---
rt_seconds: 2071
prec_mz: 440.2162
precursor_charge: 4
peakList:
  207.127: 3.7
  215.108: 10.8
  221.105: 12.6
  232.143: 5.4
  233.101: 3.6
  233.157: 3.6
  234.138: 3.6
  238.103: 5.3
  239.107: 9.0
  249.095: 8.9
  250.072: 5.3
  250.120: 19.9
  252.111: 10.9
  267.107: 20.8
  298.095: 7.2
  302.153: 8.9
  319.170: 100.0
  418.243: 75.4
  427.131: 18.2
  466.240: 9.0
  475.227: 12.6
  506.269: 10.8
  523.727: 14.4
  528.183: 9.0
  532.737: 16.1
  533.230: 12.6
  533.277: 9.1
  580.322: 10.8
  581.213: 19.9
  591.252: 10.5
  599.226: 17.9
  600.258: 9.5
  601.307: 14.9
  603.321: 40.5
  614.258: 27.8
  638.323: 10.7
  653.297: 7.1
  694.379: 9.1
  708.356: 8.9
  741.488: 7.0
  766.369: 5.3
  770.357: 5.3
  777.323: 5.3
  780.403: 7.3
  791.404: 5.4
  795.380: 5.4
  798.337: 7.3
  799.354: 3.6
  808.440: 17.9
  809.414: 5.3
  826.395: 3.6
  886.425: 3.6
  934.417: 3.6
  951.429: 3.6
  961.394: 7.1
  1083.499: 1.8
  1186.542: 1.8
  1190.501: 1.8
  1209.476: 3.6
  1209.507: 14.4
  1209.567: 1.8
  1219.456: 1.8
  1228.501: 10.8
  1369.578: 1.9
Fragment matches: y_2 +GR (232.143), y_3 +S (319.170), y_4 +V (418.243), y_6 +YL (694.379), y_7 +N (808.440), y_10++ +ITH (580.322), b_2 +EH (267.107), b_3 +C(cam) (427.131), b_4 +T (528.183), b_5 +A (599.226), b_9++ (532.737), b_10++ +Y (614.258), y_7-NH3 (791.404), b_2-H2O (249.095), b_5-H2O (581.213), b_9-H2O++ (523.727), b_10-H2O (1209.507), HN internal (252.111), HC(cam) internal (298.095), ITHN internal (466.240)
Shortlist: {"EHC(cam)TAITHNYLVSGR": 0.99}
PTMs: carbamidomethylation on C3; Formula: C74H116N24O24S; Error: +2.4 ppm; Share of listed intensity explained: 56%; Bond coverage: 10 of 14; Order not fixed by the main ion series: E1-H2, I6-H8, G14-R15

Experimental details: Biological source: Oncorhynchus mykiss. Recorded for this sample: material: posterior intestinal mucosa; treatment: Yersinia ruckeri biotype 1 (CSF007-82) bath exposure; time: 3 days post exposure; extract: FASP tryptic digest. The digesting enzyme was trypsin. Measurements were performed with TripleTOF 5600 as the instrument.